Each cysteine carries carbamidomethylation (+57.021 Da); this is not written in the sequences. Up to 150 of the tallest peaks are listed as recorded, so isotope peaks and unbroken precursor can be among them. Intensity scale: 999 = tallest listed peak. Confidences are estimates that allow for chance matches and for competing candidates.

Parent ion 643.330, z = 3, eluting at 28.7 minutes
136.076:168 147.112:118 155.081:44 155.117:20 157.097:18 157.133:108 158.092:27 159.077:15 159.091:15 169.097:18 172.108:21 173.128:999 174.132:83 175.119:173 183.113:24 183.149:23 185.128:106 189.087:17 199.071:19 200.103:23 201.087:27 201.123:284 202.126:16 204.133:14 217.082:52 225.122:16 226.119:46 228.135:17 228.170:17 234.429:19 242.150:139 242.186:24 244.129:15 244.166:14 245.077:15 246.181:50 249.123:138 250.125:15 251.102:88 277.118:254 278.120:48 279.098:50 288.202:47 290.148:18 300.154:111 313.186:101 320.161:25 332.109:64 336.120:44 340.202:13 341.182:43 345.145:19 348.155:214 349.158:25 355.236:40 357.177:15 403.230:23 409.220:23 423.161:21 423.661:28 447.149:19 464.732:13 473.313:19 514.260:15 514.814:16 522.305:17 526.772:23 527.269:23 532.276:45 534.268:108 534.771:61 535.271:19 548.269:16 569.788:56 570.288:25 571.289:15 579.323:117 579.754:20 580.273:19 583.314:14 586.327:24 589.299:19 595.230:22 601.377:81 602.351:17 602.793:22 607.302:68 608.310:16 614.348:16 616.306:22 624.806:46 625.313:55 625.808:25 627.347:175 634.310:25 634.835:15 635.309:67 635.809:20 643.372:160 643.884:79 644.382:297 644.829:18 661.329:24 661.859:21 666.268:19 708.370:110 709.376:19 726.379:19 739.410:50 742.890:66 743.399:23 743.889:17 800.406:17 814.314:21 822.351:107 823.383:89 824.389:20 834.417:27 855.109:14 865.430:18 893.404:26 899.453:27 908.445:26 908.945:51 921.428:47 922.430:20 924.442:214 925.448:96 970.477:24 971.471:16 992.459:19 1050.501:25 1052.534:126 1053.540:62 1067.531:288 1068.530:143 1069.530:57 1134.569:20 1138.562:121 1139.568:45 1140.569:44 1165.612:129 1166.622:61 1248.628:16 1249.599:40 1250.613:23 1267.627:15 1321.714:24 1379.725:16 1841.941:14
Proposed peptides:
1. TVFEALQAPACHENLVK picked at isotope +1 [90%]
Formula: C85H135N23O26S | Calculated mass: 1925.9669 Da | Explained intensity: 37% | Backbone bonds with an ion: 10 of 16 | Taxon: Homo sapiens | Precursor neutral mass: 1926.968 Da (M+1 peak) | Residues whose order the peaks leave open: T1-V2, E4-A5, L6-Q7, A10-C11, E13-L15
Annotated peaks: y(1) = 147.112; a(2) = 173.128; a(2) isotope = 174.132; b(2)-H2O = 183.113; b(2) = 201.123; b(2) isotope = 202.126; y(2)-H2O = 228.170; y(2) = 246.181; int(ALQ) = 313.186; int(FEA) = 348.155; int(FEA) isotope = 349.158; int(ENL) = 357.177; y(14)^3 = 527.269; y(9)^2 = 534.268; y(9)^2 isotope = 534.771; y(9)^2 2nd isotope = 535.271; b(5) = 548.269; y(10)^2 = 569.788; y(10)^2 isotope = 570.288; int(PACHE) = 595.230; y(5) = 602.351; y(11)-H2O^2 = 624.806; y(11)-H2O^2 isotope = 625.313; y(6) = 739.410; y(8) = 970.477; y(9)-NH3 = 1050.501; y(9) = 1067.531; y(9) isotope = 1068.530; y(9) 2nd isotope = 1069.530; y(10) = 1138.562; y(10) isotope = 1139.568; y(10) 2nd isotope = 1140.569; y(11)-NH3 = 1249.599; y(11)-NH3 isotope = 1250.613

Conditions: Biological source: Homo sapiens. Conditions of this sample: material: lung tissue; clinical group: adjacent non-tumor lung; method: label-free LC-MS/MS, Q Exactive, basic reversed-phase fractionation; fraction: bRPLC fraction 12. Proteins were cut into peptides with trypsin. How were the ions fragmented? By HCD.